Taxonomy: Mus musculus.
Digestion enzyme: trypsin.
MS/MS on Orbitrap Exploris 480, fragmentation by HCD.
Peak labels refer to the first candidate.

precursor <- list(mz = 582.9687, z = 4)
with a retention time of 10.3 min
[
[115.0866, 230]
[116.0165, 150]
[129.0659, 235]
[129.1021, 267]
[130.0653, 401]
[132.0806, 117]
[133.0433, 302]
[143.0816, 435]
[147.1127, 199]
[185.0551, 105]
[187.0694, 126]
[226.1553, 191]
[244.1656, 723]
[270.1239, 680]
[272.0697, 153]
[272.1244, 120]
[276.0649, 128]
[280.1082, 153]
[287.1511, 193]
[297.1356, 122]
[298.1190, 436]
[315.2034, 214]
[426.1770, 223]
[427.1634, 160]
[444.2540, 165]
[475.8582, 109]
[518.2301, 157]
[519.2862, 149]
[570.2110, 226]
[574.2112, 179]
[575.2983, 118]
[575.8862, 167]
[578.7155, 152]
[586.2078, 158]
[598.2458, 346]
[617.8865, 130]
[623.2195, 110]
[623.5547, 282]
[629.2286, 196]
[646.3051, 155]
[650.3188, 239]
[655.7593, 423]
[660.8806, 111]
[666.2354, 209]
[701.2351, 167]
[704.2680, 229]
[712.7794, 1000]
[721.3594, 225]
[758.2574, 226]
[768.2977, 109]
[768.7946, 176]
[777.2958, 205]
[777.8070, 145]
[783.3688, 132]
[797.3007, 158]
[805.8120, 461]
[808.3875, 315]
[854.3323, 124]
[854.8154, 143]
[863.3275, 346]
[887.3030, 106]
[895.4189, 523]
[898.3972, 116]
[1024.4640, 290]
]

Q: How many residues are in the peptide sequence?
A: 19 amino acid residues.

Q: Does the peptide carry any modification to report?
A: Yes, record carbamidomethylation on C4 and carbamidomethylation on C10.

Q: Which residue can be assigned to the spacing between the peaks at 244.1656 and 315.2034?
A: Difference 71.0378, in line with alanine (A) (residue mass 71.0371).

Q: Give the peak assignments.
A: y1 +K 147.1127, y2 +P 244.1656, y3 +A 315.2034, y6 +SDE 646.3051, y7 +H 783.3688, y8 +D 898.3972, y9^2 +H 518.2301, y10^2 +C(cam) 598.2458, y11^2 +D 655.7593, y12^2 +N 712.7794, y13^2 +E 777.2958, y14^2 +G 805.8120, y15^2 +D 863.3275, y15^3 575.8862, y16^3 +C(cam) 629.2286, y1-H2O 129.1021, y2-H2O 226.1553, y12-NH3^2 704.2680, y13-H2O^2 768.2977, y13-NH3^2 768.7946, y14-NH3^2 797.3007, y15-NH3^2 854.8154, b2-H2O 297.1356, b2-NH3 298.1190, b3-H2O 426.1770, b3-NH3 427.1634, b4-H2O 586.2078, b5-H2O 701.2351, b6-H2O 758.2574, b7-H2O 887.3030, a2 287.1511, prec-NH3^4 578.7155, internal C(cam)D 276.0649, imm C(cam) 133.0433

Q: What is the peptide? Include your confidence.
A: QWEC(cam)DGENDC(cam)HDHSDEAPK (99%)
Likely also present: AAESSAMAATEK (2+), giving b2 143.0816, b3 272.1244, y6 650.3188, y7 721.3594, y8 808.3875, y9 895.4189, y10 1024.4640